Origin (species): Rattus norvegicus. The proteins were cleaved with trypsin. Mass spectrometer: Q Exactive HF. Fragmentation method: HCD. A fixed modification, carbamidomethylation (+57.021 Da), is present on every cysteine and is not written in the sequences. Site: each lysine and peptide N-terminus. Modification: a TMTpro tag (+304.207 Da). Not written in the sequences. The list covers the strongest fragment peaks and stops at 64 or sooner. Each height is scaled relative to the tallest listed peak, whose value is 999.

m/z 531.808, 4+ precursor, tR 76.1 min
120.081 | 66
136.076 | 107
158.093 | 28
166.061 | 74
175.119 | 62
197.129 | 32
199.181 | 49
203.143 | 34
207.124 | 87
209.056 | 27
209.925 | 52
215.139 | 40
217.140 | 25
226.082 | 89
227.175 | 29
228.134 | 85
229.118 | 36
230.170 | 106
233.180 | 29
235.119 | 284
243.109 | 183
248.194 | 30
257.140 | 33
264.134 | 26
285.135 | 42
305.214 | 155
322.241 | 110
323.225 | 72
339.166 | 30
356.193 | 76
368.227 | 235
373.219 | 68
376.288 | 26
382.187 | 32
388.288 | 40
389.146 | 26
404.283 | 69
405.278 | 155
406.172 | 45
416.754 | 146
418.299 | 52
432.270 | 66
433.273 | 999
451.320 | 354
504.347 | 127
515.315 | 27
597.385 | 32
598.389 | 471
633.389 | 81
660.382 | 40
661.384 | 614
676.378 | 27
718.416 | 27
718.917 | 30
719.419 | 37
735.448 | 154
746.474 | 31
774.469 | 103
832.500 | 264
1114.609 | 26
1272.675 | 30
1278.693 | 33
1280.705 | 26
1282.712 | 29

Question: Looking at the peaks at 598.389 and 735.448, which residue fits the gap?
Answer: With a residue mass of 137.059, histidine (H) matches the gap of 137.059.

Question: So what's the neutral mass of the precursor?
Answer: 2123.203 Da, from (m/z − 1.00728) × 4.

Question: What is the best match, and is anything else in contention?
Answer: QVEILNQYPHFK, probability 99%

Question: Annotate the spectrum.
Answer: F immonium 120.08 | Y immonium 136.08 | internal IL-CO 199.18 | internal PH-CO 207.12 | internal IL 227.18 | internal LN 228.13 | internal VE 229.12 | internal PH 235.12 | internal NQ 243.11 | internal HF-CO 257.14 | internal HF 285.14 | intact tag 305.21 | internal LNQ 356.19 | y3++ 368.23 | internal PHF 382.19 | a1 405.28 | internal NQY 406.17 | y4++ 416.75 | b1 433.27 | y1 451.32 | a2 504.35 | b2-NH3 515.32 | y2 598.39 | a3 633.39 | b3 661.38 | y3-NH3 718.42 | y3 735.45 | a4 746.47 | b4 774.47 | y4 832.50